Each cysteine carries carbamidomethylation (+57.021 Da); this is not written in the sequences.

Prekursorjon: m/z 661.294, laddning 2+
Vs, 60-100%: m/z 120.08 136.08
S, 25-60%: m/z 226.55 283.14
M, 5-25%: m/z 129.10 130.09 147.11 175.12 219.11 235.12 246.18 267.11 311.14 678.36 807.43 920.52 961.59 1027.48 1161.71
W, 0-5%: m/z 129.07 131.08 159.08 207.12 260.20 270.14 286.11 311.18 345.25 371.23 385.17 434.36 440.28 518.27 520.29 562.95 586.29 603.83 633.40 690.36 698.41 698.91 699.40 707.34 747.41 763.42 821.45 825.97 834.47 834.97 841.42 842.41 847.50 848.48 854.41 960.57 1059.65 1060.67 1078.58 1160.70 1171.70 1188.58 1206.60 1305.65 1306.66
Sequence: YMDAYSAMELK (confidence 0.99)
Mods: none; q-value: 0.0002; From protein: Ribosomal protein S9 (FOMPIDRAFT_1022053, S8FRK2); Residues: 97-107; Precursor neutral mass: 1320.573 Da; Order not shown by the fragments: Y1-M2, D3-A4, S6-A7, M8-E9
Matched peaks:
y1	147.11
y2	260.20
y4	520.29
y6	678.36
y7	841.42
y9	1027.48
y1-18	129.10
y1-17	130.09
y3-18	371.23
a2	267.11
Y immonium	136.08

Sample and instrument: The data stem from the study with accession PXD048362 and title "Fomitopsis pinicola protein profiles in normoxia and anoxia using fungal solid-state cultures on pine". The sample under study is from Fomitopsis pinicola. Digested with trypsin. MS instrument: Orbitrap Exploris 480.